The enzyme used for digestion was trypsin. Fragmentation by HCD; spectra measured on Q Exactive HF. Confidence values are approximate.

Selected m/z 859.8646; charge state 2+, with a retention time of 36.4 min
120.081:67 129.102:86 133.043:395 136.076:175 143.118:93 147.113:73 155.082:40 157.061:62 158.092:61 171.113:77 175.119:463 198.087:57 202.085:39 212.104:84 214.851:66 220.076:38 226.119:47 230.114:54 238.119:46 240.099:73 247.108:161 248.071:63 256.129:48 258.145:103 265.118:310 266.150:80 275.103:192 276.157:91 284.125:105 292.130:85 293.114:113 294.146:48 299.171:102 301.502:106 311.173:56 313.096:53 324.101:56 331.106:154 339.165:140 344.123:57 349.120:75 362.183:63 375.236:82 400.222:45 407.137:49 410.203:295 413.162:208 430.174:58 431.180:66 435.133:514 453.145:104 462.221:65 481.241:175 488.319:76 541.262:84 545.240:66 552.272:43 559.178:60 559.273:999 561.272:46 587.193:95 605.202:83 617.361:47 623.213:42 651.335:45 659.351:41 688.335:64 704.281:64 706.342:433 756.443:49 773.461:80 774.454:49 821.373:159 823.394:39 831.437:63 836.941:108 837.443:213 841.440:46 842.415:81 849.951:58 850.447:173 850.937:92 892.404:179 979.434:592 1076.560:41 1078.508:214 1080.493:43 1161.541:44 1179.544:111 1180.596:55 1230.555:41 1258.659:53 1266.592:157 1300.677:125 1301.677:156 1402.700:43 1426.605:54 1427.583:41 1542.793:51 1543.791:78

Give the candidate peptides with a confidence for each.
EYC[+57.0215]STVSADFPGEEK, confident, 99%

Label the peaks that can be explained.
120.081 F immonium
129.102 y1-H2O
133.043 C(cam) immonium
136.076 Y immonium
147.113 y1
155.082 internal PG
220.076 internal C[+57.0215]S-CO
248.071 internal C[+57.0215]S
258.145 y2-H2O
265.118 a2
275.103 b2-H2O
276.157 y2
284.125 internal PGE
293.114 b2
324.101 internal YC[+57.0215]
331.106 internal C[+57.0215]ST-H2O
349.120 internal C[+57.0215]ST
435.133 b3-H2O
453.145 b3
462.221 y4
541.262 y5-H2O
559.273 y5
623.213 b5-H2O
688.335 y6-H2O
706.342 y6
821.373 y7
892.404 y8
979.434 y9
1078.508 y10
1161.541 y11-H2O
1179.544 y11
1266.592 y12
1426.605 y13